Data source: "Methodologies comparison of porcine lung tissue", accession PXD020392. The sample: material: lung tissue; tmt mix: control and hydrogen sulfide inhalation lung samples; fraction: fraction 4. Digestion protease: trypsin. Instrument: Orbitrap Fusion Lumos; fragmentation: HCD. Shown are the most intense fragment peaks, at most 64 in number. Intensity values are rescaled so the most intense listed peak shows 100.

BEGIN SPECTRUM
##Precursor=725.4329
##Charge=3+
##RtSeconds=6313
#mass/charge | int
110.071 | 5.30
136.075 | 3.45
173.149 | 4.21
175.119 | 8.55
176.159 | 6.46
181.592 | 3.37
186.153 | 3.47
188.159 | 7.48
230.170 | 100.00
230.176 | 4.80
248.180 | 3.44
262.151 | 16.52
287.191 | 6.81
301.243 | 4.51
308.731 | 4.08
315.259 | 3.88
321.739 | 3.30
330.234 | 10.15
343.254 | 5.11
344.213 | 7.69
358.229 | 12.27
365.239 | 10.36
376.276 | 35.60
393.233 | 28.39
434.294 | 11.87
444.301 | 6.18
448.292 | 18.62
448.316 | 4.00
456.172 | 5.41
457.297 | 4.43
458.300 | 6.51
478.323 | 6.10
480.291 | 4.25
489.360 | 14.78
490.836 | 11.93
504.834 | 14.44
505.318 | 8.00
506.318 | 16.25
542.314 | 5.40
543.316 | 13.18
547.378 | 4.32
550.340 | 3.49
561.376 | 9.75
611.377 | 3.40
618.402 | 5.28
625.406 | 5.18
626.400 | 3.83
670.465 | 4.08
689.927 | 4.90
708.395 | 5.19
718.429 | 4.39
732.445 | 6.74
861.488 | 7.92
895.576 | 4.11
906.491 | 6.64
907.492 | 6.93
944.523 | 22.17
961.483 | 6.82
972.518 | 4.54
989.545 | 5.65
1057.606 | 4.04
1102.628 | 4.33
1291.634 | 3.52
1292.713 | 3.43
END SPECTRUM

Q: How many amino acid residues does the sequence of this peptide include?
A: 12 residues.

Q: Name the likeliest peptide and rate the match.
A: [TMT6plex]-M[Oxidation]K[TMT6plex]PQLLQENLEK[TMT6plex], 99%

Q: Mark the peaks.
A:
  230.170 tag ion
  376.276 y1
  480.291 b4++
  505.318 y2
  618.402 y3
  670.465 b2-CH4SO
  732.445 y4
  861.488 y5
  895.576 b4-CH4SO
  972.518 y6-NH3
  989.545 y6
  1102.628 y7
Probably mixed in: [TMT6plex]-YLPENDLK[TMT6plex] (2+, m/z 725.42): y2 489.360, b2 506.318, y4 718.429, y6 944.523, b6 961.483, y7 1057.606